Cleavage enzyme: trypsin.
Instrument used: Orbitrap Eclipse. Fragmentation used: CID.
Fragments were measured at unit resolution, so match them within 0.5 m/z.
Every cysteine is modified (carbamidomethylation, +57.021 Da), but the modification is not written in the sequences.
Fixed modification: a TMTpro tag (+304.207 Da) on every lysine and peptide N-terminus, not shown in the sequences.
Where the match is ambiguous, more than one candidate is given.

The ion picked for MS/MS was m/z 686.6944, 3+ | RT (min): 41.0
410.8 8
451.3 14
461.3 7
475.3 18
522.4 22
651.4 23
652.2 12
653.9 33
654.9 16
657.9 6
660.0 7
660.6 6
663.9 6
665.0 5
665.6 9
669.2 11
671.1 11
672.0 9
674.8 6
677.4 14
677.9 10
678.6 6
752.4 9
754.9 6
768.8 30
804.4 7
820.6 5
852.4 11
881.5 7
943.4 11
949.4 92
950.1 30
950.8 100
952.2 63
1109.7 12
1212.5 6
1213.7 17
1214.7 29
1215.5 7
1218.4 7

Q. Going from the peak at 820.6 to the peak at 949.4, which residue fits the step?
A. The distance between the peaks is 128.8, which fits the residue mass of glutamate (E), 129.0.

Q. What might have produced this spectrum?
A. ERTEEPMETEAK (99%)

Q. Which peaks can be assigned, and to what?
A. b4^2 = 410.8 | y1 = 451.3 | b5^2 = 475.3 | y2 = 522.4 | y3 = 651.4 | y3 M+1 = 652.2 | b8^2 = 653.9 | y4 = 752.4 | b10^2 = 768.8 | b4 = 820.6 | y5 = 881.5 | b5 = 949.4 | y7 = 1109.7